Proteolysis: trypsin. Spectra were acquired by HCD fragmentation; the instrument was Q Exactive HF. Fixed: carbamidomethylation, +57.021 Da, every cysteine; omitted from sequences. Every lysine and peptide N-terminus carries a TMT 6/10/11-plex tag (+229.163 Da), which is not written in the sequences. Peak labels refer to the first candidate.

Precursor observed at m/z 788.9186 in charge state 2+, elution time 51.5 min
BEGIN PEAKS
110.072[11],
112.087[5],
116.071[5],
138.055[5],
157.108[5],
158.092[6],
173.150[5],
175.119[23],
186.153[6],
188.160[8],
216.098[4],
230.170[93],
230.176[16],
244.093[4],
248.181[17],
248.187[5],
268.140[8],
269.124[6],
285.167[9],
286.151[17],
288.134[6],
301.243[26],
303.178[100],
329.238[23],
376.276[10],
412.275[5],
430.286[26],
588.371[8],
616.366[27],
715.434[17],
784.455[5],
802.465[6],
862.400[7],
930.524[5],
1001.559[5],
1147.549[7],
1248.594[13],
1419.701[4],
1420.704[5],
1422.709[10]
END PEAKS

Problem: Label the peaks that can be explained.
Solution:
112.087: R-17 immonium
157.108: y1-18
158.092: y1-17
175.119: y1
216.098: int SQ
230.170: cleaved tag
244.093: int DQ
285.167: y2-18
286.151: y2-17
288.134: int TW
301.243: a1
303.178: y2
329.238: b1
412.275: b2-18
430.286: b2
588.371: a3
616.366: b3
715.434: b4
784.455: b5-18
802.465: b5
862.400: y8
930.524: b6
1001.559: b7
1147.549: y10
1248.594: y11

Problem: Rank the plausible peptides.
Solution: VTWVSQASADQR 99%

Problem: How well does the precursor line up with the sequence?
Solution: A theoretical m/z of 788.9177 puts the error at +1.2 ppm.

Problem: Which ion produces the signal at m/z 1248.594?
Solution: The ion observed at m/z 1248.594 is y11. It represents the last 11 residues (TWVSQASADQR), charge 1+.